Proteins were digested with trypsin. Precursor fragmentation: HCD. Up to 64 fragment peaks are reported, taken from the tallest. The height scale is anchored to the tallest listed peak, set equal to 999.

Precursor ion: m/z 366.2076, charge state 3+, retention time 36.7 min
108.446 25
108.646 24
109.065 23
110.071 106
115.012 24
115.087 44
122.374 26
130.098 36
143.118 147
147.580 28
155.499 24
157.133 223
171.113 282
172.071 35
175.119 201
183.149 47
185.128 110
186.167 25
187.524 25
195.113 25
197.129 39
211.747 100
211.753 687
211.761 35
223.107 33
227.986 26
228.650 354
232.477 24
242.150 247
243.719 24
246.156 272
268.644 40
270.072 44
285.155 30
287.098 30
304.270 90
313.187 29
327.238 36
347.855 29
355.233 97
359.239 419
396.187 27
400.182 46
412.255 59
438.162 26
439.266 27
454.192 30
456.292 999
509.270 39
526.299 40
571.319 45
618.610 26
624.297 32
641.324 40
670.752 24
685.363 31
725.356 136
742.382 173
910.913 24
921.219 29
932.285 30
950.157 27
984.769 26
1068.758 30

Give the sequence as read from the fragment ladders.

The precursor ion (m/z 366.2076, charge 3+) has a neutral mass of 1095.601 Da.

y series, read from the C-terminus, starting from water plus a proton (19.018):
y1 175.119: +156.101 = R
y2 246.156: +71.037 = A
y3 359.239: +113.083 = L/I
y4 456.292: +97.053 = P
y5 571.319: +115.027 = D
y6 685.363: +114.044 = N
y7 742.382: +57.019 = G
Remaining mass between the last y ion and MH+: 354.23 = an unassigned stretch

b ladder, read from the N-terminal end, beginning with a proton (1.007):
b2 171.113: +170.106 = tentatively A + V, or G + L/I, order unknown
b3 242.150: +71.037 = A
b4 355.233: +113.083 = L/I
b5 412.255: +57.022 = G
b6 526.299: +114.044 = N
b7 641.324: +115.025 = D

The steps fix [170.106]ALGNDPLAR, where a mass stands for residues that they leave open. Each L may be isoleucine.

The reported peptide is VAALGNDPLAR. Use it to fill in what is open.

170.106 Da is VA, whose residues add up to 170.106.
Calculated mass 1095.604 Da; observed 1095.601 Da.

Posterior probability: 99%
Assigned peaks:
456.292 → y4
359.239 → y3
228.650 → y4^2
171.113 → b2
246.156 → y2
242.150 → b3
157.133 → int(AL-CO)
175.119 → y1
742.382 → y7
143.118 → a2
725.356 → y7-NH3
185.128 → int(AL)
355.233 → b4
412.255 → b5
400.182 → int(LGND)
571.319 → y5
526.299 → b6
641.324 → b7
509.270 → b6-NH3
327.238 → a4
172.071 → int(GN)
624.297 → b7-NH3
685.363 → y6
287.098 → int(GND)
285.155 → int(LGN)
313.187 → int(AALG)
439.266 → y4-NH3